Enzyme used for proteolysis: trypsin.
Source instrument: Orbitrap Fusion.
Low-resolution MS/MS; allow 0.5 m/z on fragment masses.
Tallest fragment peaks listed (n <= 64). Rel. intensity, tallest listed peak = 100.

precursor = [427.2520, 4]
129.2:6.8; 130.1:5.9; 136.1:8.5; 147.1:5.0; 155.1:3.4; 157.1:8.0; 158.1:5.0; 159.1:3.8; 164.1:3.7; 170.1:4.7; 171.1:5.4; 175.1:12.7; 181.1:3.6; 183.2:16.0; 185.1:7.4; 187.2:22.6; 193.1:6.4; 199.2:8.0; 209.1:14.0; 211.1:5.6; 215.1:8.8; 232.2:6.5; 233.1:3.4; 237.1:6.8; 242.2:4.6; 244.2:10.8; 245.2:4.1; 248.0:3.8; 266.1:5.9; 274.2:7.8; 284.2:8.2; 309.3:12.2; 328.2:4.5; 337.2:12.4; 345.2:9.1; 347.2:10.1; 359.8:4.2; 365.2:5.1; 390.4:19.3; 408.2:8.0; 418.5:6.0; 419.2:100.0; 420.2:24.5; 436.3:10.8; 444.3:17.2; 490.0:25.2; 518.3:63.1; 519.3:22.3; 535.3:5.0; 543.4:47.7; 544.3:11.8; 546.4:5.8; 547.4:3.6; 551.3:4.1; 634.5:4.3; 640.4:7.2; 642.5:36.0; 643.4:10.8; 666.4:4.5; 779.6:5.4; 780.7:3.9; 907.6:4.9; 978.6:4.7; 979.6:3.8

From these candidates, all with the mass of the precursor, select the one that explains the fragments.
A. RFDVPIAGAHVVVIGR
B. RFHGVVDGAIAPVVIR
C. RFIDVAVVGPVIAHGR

A
Count of matched b and y ions: 16 for A, 4 for B and 5 for C.

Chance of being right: 99%
Labelled peaks: 129.2: a1, 157.1: y1-H2O, 175.1: y1, 215.1: y2-NH3, 232.2: y2, 284.2: y8+++, 328.2: y3-NH3, 345.2: y3, 390.4: y7++, 419.2: b3, 420.2: b3 M+1, 444.3: y4, 490.0: y10++, 518.3: b4, 519.3: b4 M+1, 543.4: y5, 544.3: y5 M+1, 546.4: y11++, 642.5: y6, 643.4: y6 M+1, 779.6: y7, 907.6: y9, 978.6: y10